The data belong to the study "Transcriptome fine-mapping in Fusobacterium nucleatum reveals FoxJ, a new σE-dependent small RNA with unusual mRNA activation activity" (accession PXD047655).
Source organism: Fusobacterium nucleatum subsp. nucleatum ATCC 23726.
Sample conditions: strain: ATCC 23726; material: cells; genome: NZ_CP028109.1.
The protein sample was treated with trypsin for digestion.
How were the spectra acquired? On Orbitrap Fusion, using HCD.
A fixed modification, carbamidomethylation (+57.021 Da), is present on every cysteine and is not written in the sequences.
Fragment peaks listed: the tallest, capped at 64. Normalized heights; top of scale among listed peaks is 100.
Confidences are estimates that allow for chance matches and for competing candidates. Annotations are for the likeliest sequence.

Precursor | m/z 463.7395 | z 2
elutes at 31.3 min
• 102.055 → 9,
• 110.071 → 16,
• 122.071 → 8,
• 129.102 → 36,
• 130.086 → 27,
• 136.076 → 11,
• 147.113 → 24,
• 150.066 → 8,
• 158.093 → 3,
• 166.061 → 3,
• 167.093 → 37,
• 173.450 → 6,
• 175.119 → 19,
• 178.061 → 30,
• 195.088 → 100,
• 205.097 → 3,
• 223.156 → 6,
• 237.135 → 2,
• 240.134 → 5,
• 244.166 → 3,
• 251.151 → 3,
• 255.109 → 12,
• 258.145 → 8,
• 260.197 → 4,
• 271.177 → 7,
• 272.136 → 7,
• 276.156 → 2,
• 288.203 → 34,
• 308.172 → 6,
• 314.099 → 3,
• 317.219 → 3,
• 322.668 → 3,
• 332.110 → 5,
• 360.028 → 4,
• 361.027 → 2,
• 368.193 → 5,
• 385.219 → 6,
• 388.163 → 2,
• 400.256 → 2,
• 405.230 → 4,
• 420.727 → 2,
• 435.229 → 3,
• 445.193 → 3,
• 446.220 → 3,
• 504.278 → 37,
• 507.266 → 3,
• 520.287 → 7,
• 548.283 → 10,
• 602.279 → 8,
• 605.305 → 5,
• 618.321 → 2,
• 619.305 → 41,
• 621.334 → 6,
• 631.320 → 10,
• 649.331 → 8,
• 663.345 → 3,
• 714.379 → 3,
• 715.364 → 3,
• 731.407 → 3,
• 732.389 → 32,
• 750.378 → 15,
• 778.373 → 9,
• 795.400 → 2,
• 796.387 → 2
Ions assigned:
175.119: y1
288.203: y2
504.278: y4
619.305: y5
732.389: y6
435.229: y7^2+
195.088: b2
308.172: b3
158.093: y1-NH3
271.177: y2-NH3
602.279: y5-NH3
714.379: y6-H2O
715.364: y6-NH3
167.093: a2
223.156: int. HI-CO
251.151: int. HI
314.099: int. N[Deamidated]SE-H2O
332.110: int. N[Deamidated]SE
445.193: int. IN[Deamidated]SE
102.055: immonium E
110.071: immonium H
Likeliest peptide: GHIN[Deamidated]SEIR
Match confidence: very strong, 99%
Protein: ATP-dependent 6-phosphofructokinase (pfkA, Q8RG98) | Taxon: Fusobacterium nucleatum | Measured neutral mass: 925.464 Da | Order not shown by the fragments: S5-E6